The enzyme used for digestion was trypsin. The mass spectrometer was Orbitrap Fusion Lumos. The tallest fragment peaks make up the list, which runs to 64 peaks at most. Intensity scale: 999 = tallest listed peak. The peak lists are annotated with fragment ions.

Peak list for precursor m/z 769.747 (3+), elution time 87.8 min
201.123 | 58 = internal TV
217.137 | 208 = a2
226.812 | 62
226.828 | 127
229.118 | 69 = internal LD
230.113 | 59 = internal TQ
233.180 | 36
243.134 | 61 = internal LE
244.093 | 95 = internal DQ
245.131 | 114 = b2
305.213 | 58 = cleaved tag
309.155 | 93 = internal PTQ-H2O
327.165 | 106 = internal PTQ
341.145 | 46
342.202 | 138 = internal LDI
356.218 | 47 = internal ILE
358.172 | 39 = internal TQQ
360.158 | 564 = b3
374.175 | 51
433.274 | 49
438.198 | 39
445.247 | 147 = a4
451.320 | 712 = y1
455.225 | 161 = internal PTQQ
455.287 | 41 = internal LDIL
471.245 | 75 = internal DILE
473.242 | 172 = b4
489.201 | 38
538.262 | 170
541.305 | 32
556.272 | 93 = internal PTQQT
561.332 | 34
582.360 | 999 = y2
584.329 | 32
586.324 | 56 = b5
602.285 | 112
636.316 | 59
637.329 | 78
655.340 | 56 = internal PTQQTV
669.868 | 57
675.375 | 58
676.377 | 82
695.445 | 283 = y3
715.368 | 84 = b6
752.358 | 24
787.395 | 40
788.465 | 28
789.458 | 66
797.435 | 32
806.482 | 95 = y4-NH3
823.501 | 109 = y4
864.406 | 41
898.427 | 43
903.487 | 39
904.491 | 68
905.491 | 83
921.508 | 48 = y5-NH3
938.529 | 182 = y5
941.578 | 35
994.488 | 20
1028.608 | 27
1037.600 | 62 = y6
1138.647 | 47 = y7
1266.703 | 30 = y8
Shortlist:
- MLDILEPTQQTVDQLMK[TMTpro] 99%
Modifications: a TMTpro tag on K17 | Bonds covered: 13 of 16 | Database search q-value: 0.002 | Organism: Bdellovibrio bacteriovorus | Precursor neutral mass: 2306.219 Da | Residues the ladder does not order: M1-L2, P7-Q9